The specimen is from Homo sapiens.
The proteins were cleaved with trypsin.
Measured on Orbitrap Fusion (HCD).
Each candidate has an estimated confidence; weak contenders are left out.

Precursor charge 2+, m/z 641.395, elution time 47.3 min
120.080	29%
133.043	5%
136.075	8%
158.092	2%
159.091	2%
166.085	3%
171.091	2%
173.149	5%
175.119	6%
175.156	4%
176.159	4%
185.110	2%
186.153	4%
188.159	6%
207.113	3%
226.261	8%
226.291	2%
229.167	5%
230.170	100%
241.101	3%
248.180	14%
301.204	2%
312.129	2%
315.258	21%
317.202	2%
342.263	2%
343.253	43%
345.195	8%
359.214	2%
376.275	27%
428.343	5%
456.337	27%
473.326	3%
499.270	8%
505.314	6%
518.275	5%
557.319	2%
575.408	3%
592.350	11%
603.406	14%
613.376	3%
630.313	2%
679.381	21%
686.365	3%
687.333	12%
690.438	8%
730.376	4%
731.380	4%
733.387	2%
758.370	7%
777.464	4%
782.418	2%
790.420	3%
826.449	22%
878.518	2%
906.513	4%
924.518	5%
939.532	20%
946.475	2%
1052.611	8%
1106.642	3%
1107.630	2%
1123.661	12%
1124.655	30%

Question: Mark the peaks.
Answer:
* 376.275 = y1
* 505.314 = y2
* 592.350 = y3
* 679.381 = y4
* 826.449 = y5
* 939.532 = y6
* 343.253 = b1
* 456.337 = b2
* 603.406 = b3
* 690.438 = b4
* 777.464 = b5
* 906.513 = b6
* 315.258 = a1
* 428.343 = a2
* 575.408 = a3
* 878.518 = a6
* 120.080 = imm F
* 230.170 = intact tag

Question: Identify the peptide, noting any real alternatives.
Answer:
1) [TMT6plex]-LLFSSEK[TMT6plex] (prob. 99%)

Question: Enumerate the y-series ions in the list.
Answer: y1, y2, y3, y4, y5 and y6.

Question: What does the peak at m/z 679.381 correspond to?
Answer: The peak at m/z 679.381 comes from y4, that is, the last 4 residues (SSEK), charge 1+.

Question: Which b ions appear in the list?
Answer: b1, b2, b3, b4, b5 and b6.